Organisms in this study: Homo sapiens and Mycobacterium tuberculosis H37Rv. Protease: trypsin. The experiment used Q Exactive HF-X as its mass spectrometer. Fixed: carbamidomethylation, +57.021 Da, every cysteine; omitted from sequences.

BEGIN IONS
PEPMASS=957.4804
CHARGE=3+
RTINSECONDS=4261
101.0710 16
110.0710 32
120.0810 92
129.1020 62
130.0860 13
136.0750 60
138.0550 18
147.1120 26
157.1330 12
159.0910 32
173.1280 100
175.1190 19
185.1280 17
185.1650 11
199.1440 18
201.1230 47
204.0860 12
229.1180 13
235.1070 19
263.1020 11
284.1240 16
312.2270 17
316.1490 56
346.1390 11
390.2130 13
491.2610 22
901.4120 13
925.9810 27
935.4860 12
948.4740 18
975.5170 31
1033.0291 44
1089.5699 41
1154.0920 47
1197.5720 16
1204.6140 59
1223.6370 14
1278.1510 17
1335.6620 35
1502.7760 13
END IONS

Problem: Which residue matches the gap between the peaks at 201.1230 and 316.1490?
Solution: Here the gap is 115.0260, a match for aspartate (D) with its residue mass of 115.0269.

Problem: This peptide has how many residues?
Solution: Length: 25 residues.

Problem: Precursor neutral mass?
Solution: By the relation M = (m/z − 1.00728) × 3, M is 2869.419 Da.

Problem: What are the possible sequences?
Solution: SLDFTELDVAAEKIDRFMQAVTGWK (almost certain)

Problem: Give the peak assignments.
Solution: 101.0710: immonium Q; 120.0810: immonium F; 129.1020: y1-18; 130.0860: y1-17; 147.1120: y1; 159.0910: immonium W; 173.1280: a2; 201.1230: b2; 229.1180: int(LD); 235.1070: int(DF-28); 263.1020: int(DF); 316.1490: b3; 390.2130: y3; 491.2610: y4; 925.9810: y16^2+; 975.5170: y17^2+; 1033.0291: y18^2+; 1089.5699: y19^2+; 1154.0920: y20^2+; 1204.6140: y21^2+; 1223.6370: y10; 1278.1510: y22^2+; 1335.6620: y23^2+

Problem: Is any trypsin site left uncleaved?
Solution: n = 2; after K13 and R16.

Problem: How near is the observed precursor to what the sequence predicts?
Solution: Error -4.4 ppm vs. calculated m/z 957.4846.